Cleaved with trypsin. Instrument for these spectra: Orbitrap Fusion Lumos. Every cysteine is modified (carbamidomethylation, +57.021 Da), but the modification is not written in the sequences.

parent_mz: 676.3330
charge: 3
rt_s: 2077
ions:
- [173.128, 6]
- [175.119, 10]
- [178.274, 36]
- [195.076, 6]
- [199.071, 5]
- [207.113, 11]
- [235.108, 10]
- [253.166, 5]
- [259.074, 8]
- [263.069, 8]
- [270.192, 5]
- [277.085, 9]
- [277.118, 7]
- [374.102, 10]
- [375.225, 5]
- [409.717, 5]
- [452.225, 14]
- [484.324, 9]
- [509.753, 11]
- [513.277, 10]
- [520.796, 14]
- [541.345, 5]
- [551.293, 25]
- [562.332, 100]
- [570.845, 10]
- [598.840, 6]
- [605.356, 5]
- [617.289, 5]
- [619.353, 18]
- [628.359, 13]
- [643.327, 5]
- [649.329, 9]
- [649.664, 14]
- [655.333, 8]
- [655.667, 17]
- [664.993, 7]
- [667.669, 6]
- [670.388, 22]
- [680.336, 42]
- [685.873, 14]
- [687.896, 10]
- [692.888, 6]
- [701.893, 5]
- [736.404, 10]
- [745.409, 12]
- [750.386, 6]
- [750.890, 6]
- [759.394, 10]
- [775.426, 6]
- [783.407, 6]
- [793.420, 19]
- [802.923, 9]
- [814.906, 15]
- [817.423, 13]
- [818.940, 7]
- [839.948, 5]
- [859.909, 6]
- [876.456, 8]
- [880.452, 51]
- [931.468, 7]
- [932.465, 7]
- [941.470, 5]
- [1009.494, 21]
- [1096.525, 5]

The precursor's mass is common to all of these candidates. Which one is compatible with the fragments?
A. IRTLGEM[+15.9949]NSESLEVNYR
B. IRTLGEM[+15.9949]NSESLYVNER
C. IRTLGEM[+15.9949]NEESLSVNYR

A
Looking at matched b and y ions, we get 15 for A, 13 for B and 10 for C.

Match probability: 0.99
Labelled peaks: 175.119 = y1, 452.225 = y3, 551.293 = y4, 680.336 = y5, 793.420 = y6, 880.452 = y7, 1009.494 = y8, 1096.525 = y9, 270.192 = b2, 484.324 = b4, 541.345 = b5, 670.388 = b6, 817.423 = b7, 931.468 = b8, 509.753 = b9^2+, 253.166 = b2-NH3, 932.465 = b8 isotope